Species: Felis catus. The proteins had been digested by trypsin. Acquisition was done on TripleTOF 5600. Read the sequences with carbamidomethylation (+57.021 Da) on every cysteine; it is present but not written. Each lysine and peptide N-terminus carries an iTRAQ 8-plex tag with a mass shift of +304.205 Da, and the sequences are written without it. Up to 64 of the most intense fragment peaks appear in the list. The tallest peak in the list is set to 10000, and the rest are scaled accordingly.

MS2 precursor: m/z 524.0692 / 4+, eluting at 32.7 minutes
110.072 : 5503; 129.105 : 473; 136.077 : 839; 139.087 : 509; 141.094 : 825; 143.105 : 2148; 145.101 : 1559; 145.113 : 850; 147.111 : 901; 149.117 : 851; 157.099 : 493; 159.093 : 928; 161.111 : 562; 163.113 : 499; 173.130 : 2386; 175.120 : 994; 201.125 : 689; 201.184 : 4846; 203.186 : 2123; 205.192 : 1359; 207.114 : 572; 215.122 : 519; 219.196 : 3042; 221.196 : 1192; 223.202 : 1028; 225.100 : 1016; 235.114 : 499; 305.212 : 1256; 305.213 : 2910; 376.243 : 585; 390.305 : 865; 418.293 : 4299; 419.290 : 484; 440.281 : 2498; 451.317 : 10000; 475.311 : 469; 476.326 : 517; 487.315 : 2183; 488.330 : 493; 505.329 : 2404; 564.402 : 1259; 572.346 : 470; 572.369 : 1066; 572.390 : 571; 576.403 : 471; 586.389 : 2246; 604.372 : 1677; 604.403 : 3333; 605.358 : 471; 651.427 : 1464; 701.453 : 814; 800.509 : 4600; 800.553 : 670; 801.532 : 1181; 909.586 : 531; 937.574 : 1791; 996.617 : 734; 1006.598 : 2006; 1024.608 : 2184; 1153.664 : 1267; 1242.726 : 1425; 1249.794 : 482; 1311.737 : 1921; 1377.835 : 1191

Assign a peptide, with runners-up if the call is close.
ISVPVHSFASLSIK [confident]

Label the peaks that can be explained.
110.072 → immonium H
201.125 → internal-SL
225.100 → internal-HS
305.212 → intact tag
390.305 → a1+
418.293 → b1+
451.317 → y1+
487.315 → b2-H2O+
505.329 → b2+
564.402 → y2+
576.403 → a3+
586.389 → b3-H2O+
604.403 → b3+
651.427 → y3+
701.453 → b4+
800.509 → b5+
909.586 → a6+
937.574 → b6+
996.617 → a7+
1006.598 → b7-H2O+
1024.608 → b7+
1153.664 → b8-H2O+
1242.726 → b9+
1311.737 → b10-H2O+